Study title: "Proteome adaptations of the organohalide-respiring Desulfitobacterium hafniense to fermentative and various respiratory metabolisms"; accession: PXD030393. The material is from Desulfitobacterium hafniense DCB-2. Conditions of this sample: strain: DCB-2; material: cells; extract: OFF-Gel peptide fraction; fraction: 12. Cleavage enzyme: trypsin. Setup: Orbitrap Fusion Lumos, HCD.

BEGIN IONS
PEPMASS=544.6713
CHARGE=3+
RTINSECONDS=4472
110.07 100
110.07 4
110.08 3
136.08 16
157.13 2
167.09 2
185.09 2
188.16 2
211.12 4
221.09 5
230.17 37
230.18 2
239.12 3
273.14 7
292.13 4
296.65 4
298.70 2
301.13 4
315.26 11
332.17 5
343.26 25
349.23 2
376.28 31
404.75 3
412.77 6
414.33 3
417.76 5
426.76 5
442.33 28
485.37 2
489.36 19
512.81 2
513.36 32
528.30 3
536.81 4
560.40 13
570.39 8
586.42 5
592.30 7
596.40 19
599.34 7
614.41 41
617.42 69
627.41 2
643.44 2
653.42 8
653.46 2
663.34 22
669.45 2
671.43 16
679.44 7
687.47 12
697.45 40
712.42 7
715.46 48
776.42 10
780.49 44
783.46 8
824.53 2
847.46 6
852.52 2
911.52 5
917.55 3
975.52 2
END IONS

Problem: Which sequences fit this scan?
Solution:
1) (tmt)-IVATTHYGALK(tmt) [confident]

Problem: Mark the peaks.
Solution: immonium H 110.07, immonium Y 136.08, TH-CO internal 211.12, YG internal 221.09, tag ion 230.17, TH internal 239.12, HY-CO internal 273.14, YGA internal 292.13, HY internal 301.13, a(1) 315.26, b(1) 343.26, y(1) 376.28, a(2) 414.33, b(6)-H2O^2 417.76, b(6)^2 426.76, b(2) 442.33, a(3) 485.37, y(2) 489.36, b(3) 513.36, b(8)^2 536.81, y(3) 560.40, a(4) 586.42, b(4)-H2O 596.40, b(4) 614.41, y(4) 617.42, a(5) 687.47, b(5)-H2O 697.45, b(5) 715.46, y(5) 780.49, a(6) 824.53, b(6) 852.52, y(6) 917.55